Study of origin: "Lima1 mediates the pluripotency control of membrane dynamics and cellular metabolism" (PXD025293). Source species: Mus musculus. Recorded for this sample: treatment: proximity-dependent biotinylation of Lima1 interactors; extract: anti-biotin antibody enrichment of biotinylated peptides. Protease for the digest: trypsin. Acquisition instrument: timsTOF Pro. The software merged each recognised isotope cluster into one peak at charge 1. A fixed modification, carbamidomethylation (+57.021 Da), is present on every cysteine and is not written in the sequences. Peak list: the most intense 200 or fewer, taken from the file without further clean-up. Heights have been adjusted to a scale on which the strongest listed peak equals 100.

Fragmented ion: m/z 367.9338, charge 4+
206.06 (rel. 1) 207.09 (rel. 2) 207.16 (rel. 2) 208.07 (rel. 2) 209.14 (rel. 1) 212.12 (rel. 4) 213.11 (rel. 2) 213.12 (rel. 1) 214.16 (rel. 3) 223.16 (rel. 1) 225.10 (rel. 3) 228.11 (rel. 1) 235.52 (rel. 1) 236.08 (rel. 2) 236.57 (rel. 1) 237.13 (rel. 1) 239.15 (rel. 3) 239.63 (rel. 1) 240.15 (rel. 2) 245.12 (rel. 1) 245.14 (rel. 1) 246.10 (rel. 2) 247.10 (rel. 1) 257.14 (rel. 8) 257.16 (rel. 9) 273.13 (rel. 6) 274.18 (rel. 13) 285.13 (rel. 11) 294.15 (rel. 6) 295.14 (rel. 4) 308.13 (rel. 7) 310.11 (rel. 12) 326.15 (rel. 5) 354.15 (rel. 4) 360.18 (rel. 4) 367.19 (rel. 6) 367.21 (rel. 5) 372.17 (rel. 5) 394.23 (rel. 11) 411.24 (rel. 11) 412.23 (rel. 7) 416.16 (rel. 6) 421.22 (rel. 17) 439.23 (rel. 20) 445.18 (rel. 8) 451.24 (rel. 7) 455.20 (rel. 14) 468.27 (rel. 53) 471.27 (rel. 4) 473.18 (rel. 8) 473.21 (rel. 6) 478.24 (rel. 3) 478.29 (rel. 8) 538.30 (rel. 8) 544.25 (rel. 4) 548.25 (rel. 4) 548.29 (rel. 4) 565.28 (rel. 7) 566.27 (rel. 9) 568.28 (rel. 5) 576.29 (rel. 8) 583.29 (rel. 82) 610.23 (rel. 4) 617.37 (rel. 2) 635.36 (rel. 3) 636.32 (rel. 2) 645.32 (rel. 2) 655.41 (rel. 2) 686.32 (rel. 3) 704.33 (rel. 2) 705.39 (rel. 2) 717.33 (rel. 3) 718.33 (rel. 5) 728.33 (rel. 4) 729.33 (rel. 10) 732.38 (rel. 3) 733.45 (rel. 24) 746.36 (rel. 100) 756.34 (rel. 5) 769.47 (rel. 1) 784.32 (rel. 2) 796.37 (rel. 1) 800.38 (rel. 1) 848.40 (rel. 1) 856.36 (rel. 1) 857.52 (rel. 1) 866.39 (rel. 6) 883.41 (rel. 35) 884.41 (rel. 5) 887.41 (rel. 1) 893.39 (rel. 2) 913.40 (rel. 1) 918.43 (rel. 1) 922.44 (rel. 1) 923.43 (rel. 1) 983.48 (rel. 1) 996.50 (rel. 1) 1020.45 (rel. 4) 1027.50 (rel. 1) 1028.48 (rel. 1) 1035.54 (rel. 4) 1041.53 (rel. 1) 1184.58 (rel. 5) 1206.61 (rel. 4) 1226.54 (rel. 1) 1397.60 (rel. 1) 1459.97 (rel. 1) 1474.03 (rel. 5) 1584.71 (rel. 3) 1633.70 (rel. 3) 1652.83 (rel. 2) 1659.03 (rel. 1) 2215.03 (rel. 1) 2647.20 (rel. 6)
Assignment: FHSTLHYDGHVR
Confidence: secure, 99%
Modified residues: none | Chemical formula: C66H93N21O18 | Theoretical neutral mass: 1467.7007 Da | Species: Mus musculus
Fragment matches:
207.09 → internal-HS-H2O
225.10 → internal-HS
257.14 → a2
257.16 → y2-NH3
274.18 → y2
285.13 → b2
294.15 → internal-GHV
295.14 → y7^3
308.13 → internal-HST-H2O
310.11 → internal-DGH
326.15 → internal-HST
354.15 → b3-H2O
372.17 → b3
411.24 → y3
416.16 → internal-HYD
439.23 → internal-HSTL
451.24 → y4-NH3
455.20 → b4-H2O
468.27 → y4
473.18 → internal-HYDG
473.21 → b4
565.28 → y5-H2O
566.27 → y5-NH3
568.28 → b5-H2O
583.29 → y5
728.33 → y6-H2O
729.33 → y6-NH3
746.36 → y6
866.39 → y7-NH3
883.41 → y7
884.41 → y7+i
996.50 → y8
1184.58 → y10